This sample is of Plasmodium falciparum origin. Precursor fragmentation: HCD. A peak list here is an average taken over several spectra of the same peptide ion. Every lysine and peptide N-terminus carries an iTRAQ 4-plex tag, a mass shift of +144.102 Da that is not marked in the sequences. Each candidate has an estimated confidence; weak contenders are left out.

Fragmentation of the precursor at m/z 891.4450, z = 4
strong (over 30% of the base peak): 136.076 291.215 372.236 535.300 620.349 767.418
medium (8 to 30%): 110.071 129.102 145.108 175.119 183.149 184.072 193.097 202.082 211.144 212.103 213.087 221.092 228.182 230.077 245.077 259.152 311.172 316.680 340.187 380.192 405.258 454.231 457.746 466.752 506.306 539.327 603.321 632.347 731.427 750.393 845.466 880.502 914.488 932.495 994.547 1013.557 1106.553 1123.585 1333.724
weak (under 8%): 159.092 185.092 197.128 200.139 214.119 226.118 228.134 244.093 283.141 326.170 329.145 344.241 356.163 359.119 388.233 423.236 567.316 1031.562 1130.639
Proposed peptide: NIYPVNSVVNDEGSYGYVDPLENLFNTNK, 99%
Molecular formula: C154[13C]6H240N38[15N]2O52
Explained intensity: 85%
Backbone bonds with an ion: 18 of 28
Residues the ladder does not order: N10-D19, P20-L21
What each peak is: b3 535.300; imm Y 136.076; y1 291.215; b2 372.236; y5 767.418; y4 620.349; b5 731.427; b7-H2O 914.488; PL-CO internal 183.149; y3 506.306; y2 405.258; b1 259.152; intact tag 145.108; PLE internal 340.187; PL internal 211.144; b7 932.495; y7 994.547; NS-H2O internal 184.072; b4 632.347; b6 845.466; PVN internal 311.172; ND internal 230.077; YG internal 221.092; y4-NH3 603.321; y10 1333.724; b8-H2O 1013.557; YG-CO internal 193.097; DP internal 213.087; y6 880.502; y8-NH3 1106.553; y8 1123.585; PLEN internal 454.231; y5-NH3 750.393; DE internal 245.077; NS internal 202.082; VND internal 329.145; a2 344.241; EN internal 244.093; NDE internal 359.119; PV internal 197.128; NL internal 228.134; VN internal 214.119; DP-CO internal 185.092; DPL internal 326.170; y2-NH3 388.233; PLENL internal 567.316; NL-CO internal 200.139; b8 1031.562; b9 1130.639